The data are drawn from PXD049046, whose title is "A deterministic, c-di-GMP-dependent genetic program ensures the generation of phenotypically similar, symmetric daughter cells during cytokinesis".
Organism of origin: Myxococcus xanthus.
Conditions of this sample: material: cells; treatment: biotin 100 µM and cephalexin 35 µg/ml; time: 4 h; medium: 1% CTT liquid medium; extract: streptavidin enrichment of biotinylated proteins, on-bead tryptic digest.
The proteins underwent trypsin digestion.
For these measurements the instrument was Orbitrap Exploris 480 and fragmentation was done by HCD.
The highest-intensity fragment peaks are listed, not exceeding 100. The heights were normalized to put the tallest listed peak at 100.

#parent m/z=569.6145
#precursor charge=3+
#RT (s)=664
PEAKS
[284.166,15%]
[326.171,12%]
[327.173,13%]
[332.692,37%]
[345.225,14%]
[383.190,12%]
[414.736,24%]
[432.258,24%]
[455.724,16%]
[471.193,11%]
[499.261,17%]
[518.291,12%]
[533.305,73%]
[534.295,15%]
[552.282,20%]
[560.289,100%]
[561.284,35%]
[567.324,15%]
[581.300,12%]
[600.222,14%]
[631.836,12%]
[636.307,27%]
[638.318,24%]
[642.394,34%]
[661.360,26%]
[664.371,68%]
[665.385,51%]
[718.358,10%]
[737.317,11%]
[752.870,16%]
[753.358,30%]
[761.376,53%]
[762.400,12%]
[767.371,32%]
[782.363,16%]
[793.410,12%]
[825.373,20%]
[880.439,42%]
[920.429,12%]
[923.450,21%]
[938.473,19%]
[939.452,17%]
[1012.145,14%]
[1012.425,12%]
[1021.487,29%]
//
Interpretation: ANGSDIKGDSTQTSLGR
Estimated probability: 99%
Modified residues: none; Molecular formula: C67H115N23O29; Monoisotopic mass: 1705.8231 Da; Mass error: -0.8 ppm; Share of listed intensity explained: 23%; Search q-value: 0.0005; Neutral mass: 1705.822 Da
Matched peaks:
  345.225 y3
  432.258 y4
  533.305 y5
  661.360 y6
  762.400 y7
  1021.487 y10
  631.836 y12 2+
  761.376 y15 2+
  752.870 y15-NH3 2+